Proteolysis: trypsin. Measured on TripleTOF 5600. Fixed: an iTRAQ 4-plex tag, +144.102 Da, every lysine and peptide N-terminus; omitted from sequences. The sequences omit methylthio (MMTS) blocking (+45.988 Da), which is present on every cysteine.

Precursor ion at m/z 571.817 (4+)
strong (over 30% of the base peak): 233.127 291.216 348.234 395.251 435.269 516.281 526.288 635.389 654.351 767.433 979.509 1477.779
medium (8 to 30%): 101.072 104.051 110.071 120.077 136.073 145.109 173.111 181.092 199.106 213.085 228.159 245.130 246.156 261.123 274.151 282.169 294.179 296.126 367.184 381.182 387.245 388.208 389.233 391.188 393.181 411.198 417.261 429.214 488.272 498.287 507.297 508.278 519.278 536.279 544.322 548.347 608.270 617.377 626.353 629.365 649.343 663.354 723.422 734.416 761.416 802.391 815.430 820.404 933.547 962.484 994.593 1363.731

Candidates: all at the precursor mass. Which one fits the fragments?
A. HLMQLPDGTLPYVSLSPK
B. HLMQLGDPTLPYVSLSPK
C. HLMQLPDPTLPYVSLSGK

Option C. Matching the b and y ions to the spectrum gives 7 for A, 6 for B and 11 for C.

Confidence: 0.99
Explained peaks: Q immonium = 101.072; M immonium = 104.051; H immonium = 110.071; Y immonium = 136.073; tag ion = 145.109; internal PT = 199.106; internal PD = 213.085; internal PY-CO = 233.127; internal LM = 245.130; internal PY = 261.123; b1 = 282.169; y1 = 291.216; y2 = 348.234; b2 = 395.251; y3-H2O = 417.261; y3 = 435.269; b3-H2O = 508.278; b3 = 526.288; y4 = 548.347; y5-H2O = 617.377; a4 = 626.353; y5 = 635.389; b4 = 654.351; b5 = 767.433; b7-NH3 = 962.484; b7 = 979.509